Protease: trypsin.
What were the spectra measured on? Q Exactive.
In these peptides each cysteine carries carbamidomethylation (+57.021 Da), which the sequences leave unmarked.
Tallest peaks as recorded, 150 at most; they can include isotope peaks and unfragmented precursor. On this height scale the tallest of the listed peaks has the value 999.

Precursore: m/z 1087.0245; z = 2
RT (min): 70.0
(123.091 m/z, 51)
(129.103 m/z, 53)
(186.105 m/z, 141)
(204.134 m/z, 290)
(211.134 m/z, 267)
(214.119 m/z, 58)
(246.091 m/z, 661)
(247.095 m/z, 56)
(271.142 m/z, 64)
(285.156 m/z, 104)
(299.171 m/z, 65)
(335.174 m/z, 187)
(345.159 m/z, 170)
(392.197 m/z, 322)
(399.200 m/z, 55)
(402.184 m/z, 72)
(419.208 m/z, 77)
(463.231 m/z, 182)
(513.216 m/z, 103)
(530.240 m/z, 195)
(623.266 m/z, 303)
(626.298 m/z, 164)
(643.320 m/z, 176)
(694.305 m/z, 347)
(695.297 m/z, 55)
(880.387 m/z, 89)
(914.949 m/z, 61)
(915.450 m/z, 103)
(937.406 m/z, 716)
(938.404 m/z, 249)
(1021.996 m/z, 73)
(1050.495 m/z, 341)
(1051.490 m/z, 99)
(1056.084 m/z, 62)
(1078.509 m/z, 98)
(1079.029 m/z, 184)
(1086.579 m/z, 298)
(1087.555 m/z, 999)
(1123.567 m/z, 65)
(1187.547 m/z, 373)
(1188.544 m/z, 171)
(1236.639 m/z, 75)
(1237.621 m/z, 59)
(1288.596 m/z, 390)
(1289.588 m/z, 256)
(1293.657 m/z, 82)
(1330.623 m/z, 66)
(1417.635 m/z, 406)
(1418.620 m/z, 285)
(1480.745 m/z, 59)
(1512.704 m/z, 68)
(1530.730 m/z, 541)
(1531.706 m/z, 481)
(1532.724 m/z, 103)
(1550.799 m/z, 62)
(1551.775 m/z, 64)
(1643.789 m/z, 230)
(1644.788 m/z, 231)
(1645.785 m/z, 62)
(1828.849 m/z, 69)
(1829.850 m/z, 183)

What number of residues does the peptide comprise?
Peptide length = 20 residues.

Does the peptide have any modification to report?
No, nothing to report.

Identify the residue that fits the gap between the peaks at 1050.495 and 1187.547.
The interval measures 137.052 and matches histidine (H), residue mass 137.059.

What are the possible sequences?
MNVGQILETHLGWACAGMGK (secure)

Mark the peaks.
* 129.103 = y1-H2O+
* 204.134 = y2+
* 214.119 = internal-NV
* 246.091 = b2+
* 247.095 = b2+ isotope
* 271.142 = internal-NVG
* 285.156 = internal-VGQ
* 299.171 = internal-GQI
* 335.174 = y3+
* 345.159 = b3+
* 392.197 = y4+
* 399.200 = internal-NVGQ
* 402.184 = b4+
* 463.231 = y5+
* 513.216 = b5-NH3+
* 530.240 = b5+
* 623.266 = y6+
* 626.298 = b6-NH3+
* 643.320 = b6+
* 694.305 = y7+
* 880.387 = y8+
* 914.949 = y17++
* 915.450 = y17++ isotope
* 937.406 = y9+
* 938.404 = y9+ isotope
* 1050.495 = y10+
* 1051.490 = y10+ isotope
* 1078.509 = p-NH3++
* 1123.567 = b10+
* 1187.547 = y11+
* 1188.544 = y11+ isotope
* 1236.639 = b11+
* 1288.596 = y12+
* 1293.657 = b12+
* 1417.635 = y13+
* 1512.704 = y14-H2O+
* 1530.730 = y14+
* 1550.799 = b14+
* 1643.789 = y15+
* 1644.788 = y15+ isotope
* 1645.785 = y15+ 2nd isotope

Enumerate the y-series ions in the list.
y2, y3, y4, y5, y6, y7, y8, y9, y10, y11, y12, y13, y14, y15 and y17.